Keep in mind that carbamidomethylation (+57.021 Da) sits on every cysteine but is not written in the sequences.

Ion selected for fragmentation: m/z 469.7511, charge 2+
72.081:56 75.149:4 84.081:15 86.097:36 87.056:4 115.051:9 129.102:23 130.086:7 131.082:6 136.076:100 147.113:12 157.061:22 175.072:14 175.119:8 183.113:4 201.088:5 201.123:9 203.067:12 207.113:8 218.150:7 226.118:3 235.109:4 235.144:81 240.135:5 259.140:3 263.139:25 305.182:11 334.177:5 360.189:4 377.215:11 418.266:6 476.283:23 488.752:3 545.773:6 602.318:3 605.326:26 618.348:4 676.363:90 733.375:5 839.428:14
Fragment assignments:
y1 +R 175.119
y3 +TT 377.215
y4 +V 476.283
y5 +E 605.326
y6 +A 676.363
y7 +Y 839.428
b2 +VY 263.139
b3 +A 334.177
y2-NH3 259.140
y3-NH3 360.189
a2 235.144
internal-VT-H2O 183.113
internal-AE 201.088
internal-VT 201.123
internal-YA-CO 207.113
internal-YA 235.109
immonium V 72.081
immonium Y 136.076
Top hit: VYAEVTTR
Estimated confidence: high
Formula: C41H67N11O14 | Precursor error: +0.8 ppm | Intensity explained: 69% | Bond coverage: 6 of 7 | Taxon: Segatella baroniae | Precursor neutral mass: 937.488 Da

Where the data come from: The specimen is from Segatella baroniae B14. Experimental condition: strain: B14; material: cells; medium: M2-B. Digested with trypsin. MS2 spectra: HCD, acquired on Q Exactive HF.